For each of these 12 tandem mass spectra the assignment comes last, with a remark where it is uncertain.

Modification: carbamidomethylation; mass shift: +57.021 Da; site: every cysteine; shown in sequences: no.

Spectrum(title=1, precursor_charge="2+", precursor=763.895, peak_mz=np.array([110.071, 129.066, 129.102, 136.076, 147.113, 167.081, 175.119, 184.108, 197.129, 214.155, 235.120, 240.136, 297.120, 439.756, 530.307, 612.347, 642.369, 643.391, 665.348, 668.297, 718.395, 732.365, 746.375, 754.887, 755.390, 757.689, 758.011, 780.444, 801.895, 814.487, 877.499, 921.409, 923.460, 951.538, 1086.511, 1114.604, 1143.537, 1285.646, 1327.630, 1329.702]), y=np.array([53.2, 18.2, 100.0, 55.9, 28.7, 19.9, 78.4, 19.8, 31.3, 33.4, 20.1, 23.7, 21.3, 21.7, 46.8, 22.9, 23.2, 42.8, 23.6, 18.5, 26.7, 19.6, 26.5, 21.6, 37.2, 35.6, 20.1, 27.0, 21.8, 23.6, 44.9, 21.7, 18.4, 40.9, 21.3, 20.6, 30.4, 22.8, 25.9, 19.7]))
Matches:
1) QLDTETNLHLNTK	strong, 90%
Explained peaks: 129.102 (y1-H2O), 110.071 (Imm-H), 755.390 (precursor-NH3(2+)), 214.155 (a2), 147.113 (y1), 612.347 (y5), 1285.646 (y11), 754.887 (precursor-H2O(2+))

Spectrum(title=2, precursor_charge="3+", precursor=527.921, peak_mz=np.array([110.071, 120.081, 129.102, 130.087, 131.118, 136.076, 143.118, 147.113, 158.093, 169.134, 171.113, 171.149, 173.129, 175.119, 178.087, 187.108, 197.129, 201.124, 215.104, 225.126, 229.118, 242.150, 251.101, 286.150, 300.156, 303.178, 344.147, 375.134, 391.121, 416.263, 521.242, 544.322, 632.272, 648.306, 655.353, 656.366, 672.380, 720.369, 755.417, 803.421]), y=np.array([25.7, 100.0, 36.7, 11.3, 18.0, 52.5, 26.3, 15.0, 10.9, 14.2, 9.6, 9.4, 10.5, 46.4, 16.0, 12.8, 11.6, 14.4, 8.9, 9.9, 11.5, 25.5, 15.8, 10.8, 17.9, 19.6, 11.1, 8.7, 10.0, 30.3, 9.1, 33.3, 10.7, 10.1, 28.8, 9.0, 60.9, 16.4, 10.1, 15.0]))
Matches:
1) IQM(+15.99)DQFMQQLQR	very strong, 99%
Explained peaks: 120.081 (Imm-F), 672.380 (y5), 175.119 (y1), 544.322 (y4), 416.263 (y3), 655.353 (y5-NH3), 242.150 (b2), 303.178 (y2), 803.421 (y6), 158.093 (y1-NH3), 286.150 (y2-NH3), 632.272 (b5), 225.126 (b2-NH3)

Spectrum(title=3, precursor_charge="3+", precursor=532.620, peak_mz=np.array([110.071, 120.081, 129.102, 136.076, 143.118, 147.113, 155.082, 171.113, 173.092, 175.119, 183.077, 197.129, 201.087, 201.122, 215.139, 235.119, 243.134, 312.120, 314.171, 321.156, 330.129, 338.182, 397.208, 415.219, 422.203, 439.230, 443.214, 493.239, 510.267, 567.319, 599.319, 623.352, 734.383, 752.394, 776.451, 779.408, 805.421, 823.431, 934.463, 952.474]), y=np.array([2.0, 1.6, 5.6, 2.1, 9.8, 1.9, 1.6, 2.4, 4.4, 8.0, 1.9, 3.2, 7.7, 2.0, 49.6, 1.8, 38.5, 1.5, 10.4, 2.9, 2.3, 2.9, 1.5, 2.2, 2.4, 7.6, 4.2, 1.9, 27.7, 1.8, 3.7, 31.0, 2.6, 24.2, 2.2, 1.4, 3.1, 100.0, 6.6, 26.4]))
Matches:
1) AVDIPHM(+15.99)DIEALKK	weak, 60%
2) something unlisted	weak, 40%
Explained peaks: 143.118 (a2), 129.102 (y1-H2O), 599.319 (y10(2+)), 171.113 (b2), 110.071 (Imm-H), 147.113 (y1), 567.319 (y10-CH4SO(2+))

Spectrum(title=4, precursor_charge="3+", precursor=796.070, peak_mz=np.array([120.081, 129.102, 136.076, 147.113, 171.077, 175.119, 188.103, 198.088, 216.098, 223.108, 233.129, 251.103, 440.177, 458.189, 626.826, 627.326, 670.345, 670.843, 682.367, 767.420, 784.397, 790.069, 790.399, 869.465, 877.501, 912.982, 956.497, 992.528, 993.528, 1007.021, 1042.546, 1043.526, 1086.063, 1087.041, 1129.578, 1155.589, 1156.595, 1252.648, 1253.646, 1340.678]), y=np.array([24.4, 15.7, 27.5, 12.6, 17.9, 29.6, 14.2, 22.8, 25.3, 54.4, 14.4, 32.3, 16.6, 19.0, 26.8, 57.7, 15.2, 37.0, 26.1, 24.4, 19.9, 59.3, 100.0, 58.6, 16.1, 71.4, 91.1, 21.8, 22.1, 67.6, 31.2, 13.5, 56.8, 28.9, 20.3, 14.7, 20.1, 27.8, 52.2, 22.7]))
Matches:
1) QSSATSSFGGLGGGSVRFGPGVAFR	strong, 90%
Explained peaks: 790.399 (precursor-NH3(3+)), 956.497 (y20(2+)), 912.982 (y19(2+)), 1007.021 (y21(2+)), 790.069 (precursor-H2O(3+)), 869.465 (y18(2+)), 1086.063 (y23(2+)), 1042.546 (y22(2+)), 175.119 (y1), 682.367 (y14(2+)), 216.098 (b2), 120.081 (Imm-F), 767.420 (y16(2+)), 198.088 (b2-H2O), 1129.578 (y24(2+)), 458.189 (b5-NH3), 188.103 (a2)

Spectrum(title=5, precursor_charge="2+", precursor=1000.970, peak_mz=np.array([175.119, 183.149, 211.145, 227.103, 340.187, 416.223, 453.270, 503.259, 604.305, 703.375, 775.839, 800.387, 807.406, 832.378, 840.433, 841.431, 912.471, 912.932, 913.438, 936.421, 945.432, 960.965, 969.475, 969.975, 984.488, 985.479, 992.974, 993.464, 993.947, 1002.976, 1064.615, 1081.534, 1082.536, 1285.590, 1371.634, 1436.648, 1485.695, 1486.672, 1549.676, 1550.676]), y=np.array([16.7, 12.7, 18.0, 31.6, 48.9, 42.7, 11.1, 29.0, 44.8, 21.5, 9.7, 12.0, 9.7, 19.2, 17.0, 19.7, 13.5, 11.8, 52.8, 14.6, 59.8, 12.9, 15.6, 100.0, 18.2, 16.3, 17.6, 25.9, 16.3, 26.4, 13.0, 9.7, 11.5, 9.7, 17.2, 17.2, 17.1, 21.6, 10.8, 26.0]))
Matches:
1) IPEINSSDM(+15.99)SAHVTSPSGR	very strong, 99%
Explained peaks: 340.187 (b3), 604.305 (y6), 416.223 (y4), 503.259 (y5), 703.375 (y7), 211.145 (b2), 840.433 (y8), 175.119 (y1), 183.149 (a2), 1082.536 (y11-CH4SO isotope), 453.270 (b4), 1081.534 (y11-CH4SO)

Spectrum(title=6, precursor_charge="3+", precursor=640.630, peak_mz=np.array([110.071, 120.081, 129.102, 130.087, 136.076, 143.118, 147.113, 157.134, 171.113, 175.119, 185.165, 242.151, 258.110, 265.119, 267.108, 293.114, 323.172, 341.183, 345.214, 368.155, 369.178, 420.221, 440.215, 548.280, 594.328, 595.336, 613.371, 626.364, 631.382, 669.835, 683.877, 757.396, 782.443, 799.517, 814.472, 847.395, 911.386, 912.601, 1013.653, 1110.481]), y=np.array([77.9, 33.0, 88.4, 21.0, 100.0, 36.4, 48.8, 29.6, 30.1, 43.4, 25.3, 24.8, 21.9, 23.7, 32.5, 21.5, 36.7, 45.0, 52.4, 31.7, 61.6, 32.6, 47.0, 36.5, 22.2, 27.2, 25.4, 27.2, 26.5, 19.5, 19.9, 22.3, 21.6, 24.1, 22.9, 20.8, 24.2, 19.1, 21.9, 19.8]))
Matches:
1) (-17.03)-QGTVALQEAQDTM(+15.99)QGTSR	strong, 90%
Explained peaks: 369.178 (b4), 440.215 (b5), 341.183 (a4), 175.119 (y1), 548.280 (y5), 420.221 (y4), 911.386 (y8), 847.395 (y8-CH4SO), 1110.481 (y10)

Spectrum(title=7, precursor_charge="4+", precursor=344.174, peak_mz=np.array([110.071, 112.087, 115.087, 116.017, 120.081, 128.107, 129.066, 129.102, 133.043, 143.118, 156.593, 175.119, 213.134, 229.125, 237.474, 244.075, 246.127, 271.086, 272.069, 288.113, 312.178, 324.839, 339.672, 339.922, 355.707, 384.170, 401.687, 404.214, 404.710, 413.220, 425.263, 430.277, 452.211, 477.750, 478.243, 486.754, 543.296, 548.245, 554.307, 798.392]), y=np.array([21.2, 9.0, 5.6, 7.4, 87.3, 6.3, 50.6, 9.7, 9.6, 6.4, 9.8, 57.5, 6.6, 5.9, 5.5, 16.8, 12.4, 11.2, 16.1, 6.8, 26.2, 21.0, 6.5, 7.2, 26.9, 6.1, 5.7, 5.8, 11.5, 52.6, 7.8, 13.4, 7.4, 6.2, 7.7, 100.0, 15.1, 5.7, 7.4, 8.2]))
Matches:
1) QCIFDRELHR	very strong, 99%
Explained peaks: 486.754 (y7(2+)), 120.081 (Imm-F), 175.119 (y1), 413.220 (y6(2+)), 355.707 (y5(2+)), 312.178 (y2), 110.071 (Imm-H), 324.839 (y7(3+)), 272.069 (b2-NH3), 543.296 (y8(2+)), 404.710 (y6-NH3(2+)), 271.086 (b2-H2O), 156.593 (y2(2+)), 133.043 (Imm-C(cam)), 112.087 (Imm-R-NH3), 425.263 (y3), 478.243 (y7-NH3(2+)), 554.307 (y4), 339.922 (precursor-H2O(4+) isotope), 213.134 (y3(2+)), 339.672 (precursor-H2O(4+)), 477.750 (y7-H2O(2+)), 384.170 (b3-H2O), 404.214 (y6-H2O(2+)), 401.687 (b6-H2O(2+)), 548.245 (internal-FDRE), 237.474 (y5(3+))

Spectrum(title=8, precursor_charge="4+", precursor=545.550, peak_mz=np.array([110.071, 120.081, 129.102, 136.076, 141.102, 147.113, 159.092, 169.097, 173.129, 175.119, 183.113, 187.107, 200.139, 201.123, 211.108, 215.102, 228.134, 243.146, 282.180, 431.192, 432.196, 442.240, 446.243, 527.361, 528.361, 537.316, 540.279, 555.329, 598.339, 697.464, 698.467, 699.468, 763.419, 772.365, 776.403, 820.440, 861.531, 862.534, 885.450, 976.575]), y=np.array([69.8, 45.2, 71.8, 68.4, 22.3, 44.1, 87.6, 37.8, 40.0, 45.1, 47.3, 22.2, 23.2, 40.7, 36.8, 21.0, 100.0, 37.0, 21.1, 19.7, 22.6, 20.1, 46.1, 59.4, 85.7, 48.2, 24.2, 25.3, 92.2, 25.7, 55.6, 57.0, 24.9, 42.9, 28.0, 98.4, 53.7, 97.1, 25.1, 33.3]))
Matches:
1) GHFTSLELVPPSTLTTTHLK	weak, 60%
2) something unlisted	weak, 40%
Explained peaks: 598.339 (y11(2+)), 129.102 (y1-H2O), 110.071 (Imm-H), 120.081 (Imm-F), 147.113 (y1), 772.365 (b7), 885.450 (b8)

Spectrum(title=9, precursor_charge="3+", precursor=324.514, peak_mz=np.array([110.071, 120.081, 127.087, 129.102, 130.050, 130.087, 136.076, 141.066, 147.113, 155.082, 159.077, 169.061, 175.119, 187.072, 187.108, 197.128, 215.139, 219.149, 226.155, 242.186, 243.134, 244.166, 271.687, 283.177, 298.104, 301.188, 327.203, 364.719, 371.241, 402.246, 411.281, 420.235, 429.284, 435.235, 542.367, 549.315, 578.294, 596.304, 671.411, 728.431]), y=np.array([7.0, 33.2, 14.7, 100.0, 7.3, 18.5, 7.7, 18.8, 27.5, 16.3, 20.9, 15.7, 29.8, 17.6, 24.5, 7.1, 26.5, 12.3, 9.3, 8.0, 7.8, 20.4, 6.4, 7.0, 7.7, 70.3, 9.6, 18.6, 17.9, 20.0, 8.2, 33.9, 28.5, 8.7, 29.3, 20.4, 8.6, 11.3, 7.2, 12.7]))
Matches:
1) DQGKKGPNK	moderate, 75%
2) GEREVVGPK at M+1	very weak, 5%
3) something unlisted	very weak, 20%
The fragments do not clearly separate these candidates.
Explained peaks, assuming the first: 129.102 (y1-H2O), 420.235 (y8-NH3(2+)), 147.113 (y1), 364.719 (y7(2+)), 130.087 (y1-NH3), 728.431 (y7), 596.304 (b6-H2O), 671.411 (y6)

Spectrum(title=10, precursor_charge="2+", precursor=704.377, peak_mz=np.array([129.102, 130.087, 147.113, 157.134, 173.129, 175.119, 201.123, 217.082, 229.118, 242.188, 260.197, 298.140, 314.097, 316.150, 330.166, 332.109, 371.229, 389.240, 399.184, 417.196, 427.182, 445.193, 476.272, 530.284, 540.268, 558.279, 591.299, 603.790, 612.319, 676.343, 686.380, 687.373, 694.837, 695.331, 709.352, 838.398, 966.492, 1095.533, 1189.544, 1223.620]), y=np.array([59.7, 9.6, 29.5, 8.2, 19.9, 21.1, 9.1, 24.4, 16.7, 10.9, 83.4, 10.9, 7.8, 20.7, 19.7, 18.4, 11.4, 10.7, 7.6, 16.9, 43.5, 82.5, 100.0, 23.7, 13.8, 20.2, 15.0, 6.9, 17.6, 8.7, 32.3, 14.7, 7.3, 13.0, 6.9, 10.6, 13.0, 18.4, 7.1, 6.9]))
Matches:
1) AIKEKEYEIER	strong, 90%
Explained peaks: 175.119 (y1), 1095.533 (y8), 612.319 (y9(2+)), 966.492 (y7), 838.398 (y6), 157.134 (a2), 709.352 (y5), 1223.620 (y9)

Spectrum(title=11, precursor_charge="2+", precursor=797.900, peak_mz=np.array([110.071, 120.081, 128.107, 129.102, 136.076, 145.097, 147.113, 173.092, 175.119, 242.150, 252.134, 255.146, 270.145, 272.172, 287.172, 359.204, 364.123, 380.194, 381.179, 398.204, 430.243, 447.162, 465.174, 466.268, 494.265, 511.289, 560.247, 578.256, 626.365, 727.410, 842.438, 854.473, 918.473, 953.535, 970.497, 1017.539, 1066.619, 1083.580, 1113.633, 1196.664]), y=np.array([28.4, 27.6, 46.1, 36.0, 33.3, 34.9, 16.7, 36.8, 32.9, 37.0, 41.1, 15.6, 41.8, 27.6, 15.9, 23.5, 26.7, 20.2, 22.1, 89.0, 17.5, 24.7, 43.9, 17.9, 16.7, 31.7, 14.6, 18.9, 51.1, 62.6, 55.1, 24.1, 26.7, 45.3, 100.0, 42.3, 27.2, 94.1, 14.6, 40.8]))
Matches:
1) (-17.03)-QDHTIVDTVLM(+15.99)APR	strong, 90%
Explained peaks: 465.174 (b4), 1017.539 (y9), 175.119 (y1), 110.071 (Imm-H), 272.172 (y2), 364.123 (b3), 918.473 (y8), 447.162 (b4-H2O), 854.473 (y8-CH4SO), 578.256 (b5), 255.146 (y2-NH3), 560.247 (b5-H2O)

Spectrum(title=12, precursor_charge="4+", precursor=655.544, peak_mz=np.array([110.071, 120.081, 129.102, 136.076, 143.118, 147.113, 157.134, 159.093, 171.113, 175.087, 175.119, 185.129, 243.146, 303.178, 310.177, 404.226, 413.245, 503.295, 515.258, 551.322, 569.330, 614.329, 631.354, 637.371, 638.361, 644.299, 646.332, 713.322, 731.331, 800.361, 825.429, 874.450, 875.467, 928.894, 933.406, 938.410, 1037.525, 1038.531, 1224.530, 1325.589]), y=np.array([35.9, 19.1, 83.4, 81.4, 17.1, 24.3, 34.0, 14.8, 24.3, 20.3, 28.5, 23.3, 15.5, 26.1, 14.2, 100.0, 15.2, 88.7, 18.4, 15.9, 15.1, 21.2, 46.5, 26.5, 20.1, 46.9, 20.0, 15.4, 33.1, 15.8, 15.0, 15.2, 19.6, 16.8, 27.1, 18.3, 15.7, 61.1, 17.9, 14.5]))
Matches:
1) IAVDEVHCCSQWGHDFRPDYK	weak, 60%
2) something unlisted	weak, 40%
Explained peaks: 129.102 (y1-H2O), 136.076 (Imm-Y), 110.071 (Imm-H), 157.134 (a2), 147.113 (y1), 185.129 (b2), 120.081 (Imm-F), 825.429 (y6), 159.093 (Imm-W), 310.177 (y2)

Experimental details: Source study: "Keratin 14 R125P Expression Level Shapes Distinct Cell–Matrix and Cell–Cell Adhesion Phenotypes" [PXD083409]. Sample species: Homo sapiens. The study asks how the expression level of the dominant keratin 14 R125P mutation, which causes epidermolysis bullosa simplex, reshapes the adhesome and matrisome. Integrin adhesion complexes were isolated from isogenic human keratinocyte lines expressing defined ratios of wild-type and mutant K14 and quantified by label-free spectral-count proteomics. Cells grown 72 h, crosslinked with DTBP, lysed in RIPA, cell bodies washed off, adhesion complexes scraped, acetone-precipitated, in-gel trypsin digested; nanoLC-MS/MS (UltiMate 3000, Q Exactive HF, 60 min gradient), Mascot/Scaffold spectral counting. The sample: material: integrin adhesion complexes from keratinocytes; time: 72 h culture; extract: DTBP-crosslinked integrin adhesion complex isolation, in-gel trypsin digestion. Digestion of the proteins employed trypsin. Instrument of acquisition: Q Exactive HF.